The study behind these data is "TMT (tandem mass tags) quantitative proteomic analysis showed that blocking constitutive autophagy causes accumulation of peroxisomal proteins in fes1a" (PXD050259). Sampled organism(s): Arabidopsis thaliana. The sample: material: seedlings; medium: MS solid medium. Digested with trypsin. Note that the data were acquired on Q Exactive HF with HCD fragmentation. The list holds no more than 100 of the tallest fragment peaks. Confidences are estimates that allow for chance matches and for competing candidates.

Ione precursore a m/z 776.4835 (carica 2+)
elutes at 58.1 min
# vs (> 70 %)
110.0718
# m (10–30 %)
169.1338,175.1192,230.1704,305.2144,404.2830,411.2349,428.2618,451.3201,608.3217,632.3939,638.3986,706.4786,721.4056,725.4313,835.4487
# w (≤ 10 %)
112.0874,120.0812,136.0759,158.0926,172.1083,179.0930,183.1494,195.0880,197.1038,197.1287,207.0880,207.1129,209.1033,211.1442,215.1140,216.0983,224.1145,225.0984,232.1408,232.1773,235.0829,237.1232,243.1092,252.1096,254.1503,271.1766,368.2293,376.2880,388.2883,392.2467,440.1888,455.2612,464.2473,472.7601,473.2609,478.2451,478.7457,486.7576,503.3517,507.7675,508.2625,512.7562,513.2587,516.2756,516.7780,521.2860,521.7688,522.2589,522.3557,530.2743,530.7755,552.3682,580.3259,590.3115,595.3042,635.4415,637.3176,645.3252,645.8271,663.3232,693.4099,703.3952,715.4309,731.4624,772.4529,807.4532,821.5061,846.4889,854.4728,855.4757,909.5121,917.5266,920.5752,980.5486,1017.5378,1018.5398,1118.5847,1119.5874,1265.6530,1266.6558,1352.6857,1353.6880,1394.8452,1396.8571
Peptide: [+304.2071]-VVEVDALAK[+304.2071] (99%)
Mods: a TMTpro tag on the N-terminus and a TMTpro tag on K9; Precursor error: -0.3 ppm; Share of listed intensity explained: 20%; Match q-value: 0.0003; Observed mass: 1550.952 Da; Order not fixed by the main ion series: none
Marked peaks:
b_1: 404.2830
y_1: 451.3201
b_3: 632.3939
y_4: 706.4786
intact tag: 305.2144
a_1: 376.2880
b_2: 503.3517
y_5: 821.5061
b_5: 846.4889
y_2: 522.3557
b_4: 731.4624
y_3: 635.4415
b_6: 917.5266
y_6: 920.5752
Likely also present: [+304.2071]-SESINHSFTYESPLPVGR (3+, m/z 775.40): y_1 175.1192, y_2 232.1408, y_4 428.2618, b_2 521.2860, b_3 608.3217, y_6 638.3986, b_4 721.4056, y_7 725.4313, b_5 835.4487, y_8 854.4728, y_9 1017.5378, y_10 1118.5847, y_11 1265.6530, y_12 1352.6857